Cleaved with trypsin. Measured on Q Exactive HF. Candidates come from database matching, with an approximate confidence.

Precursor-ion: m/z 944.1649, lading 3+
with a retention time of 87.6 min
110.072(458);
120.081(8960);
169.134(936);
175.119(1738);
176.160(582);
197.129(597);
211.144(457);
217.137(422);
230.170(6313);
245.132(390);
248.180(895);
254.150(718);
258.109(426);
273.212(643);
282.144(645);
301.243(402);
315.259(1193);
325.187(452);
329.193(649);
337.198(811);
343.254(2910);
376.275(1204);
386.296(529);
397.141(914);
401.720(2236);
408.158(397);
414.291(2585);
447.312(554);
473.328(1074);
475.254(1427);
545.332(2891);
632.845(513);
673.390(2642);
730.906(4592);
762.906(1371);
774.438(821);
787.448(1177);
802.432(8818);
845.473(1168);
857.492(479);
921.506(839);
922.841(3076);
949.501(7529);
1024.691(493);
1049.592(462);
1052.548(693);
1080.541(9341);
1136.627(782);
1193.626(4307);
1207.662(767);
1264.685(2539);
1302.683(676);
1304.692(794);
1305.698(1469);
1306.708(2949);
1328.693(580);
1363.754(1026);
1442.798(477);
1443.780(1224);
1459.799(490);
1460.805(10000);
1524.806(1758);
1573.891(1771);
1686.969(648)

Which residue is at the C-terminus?
Arginine [R].

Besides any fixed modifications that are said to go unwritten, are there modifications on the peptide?
Yes. To be listed: a TMT 6/10/11-plex tag on the N-terminus, a TMT 6/10/11-plex tag on K17 and oxidation on M20.

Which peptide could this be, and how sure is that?
[TMT6plex]-LAMQEFMILPVGASSFK[TMT6plex]EAM[Oxidation]R
Est. probability: 0.99

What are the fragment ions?
120.081 = immonium F; 169.134 = internal PV-CO; 175.119 = y1; 197.129 = internal PV; 211.144 = internal LP; 217.137 = internal MI-CO; 230.170 = intact tag; 245.132 = internal MI; 254.150 = internal PVG; 258.109 = internal QE; 315.259 = a1; 325.187 = internal PVGA; 329.193 = y3-CH4SO; 343.254 = b1; 386.296 = a2; 408.158 = internal EFM; 414.291 = b2; 545.332 = b3; 673.390 = b4; 730.906 = y12-CH4SO^2; 762.906 = y12^2; 774.438 = a5; 802.432 = b5; 921.506 = a6; 922.841 = precursor-CH4SO^3; 949.501 = b6; 1049.592 = y7-CH4SO; 1052.548 = a7; 1080.541 = b7; 1136.627 = y8-CH4SO; 1193.626 = b8; 1207.662 = y9-CH4SO; 1264.685 = y10-CH4SO; 1306.708 = b9; 1328.693 = y10; 1363.754 = y11-CH4SO; 1460.805 = y12-CH4SO; 1524.806 = y12; 1573.891 = y13-CH4SO; 1686.969 = y14-CH4SO

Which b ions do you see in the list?
b1, b2, b3, b4, b5, b6, b7, b8 and b9.

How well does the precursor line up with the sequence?
We calculate m/z 944.1738, so the error is -9.5 ppm.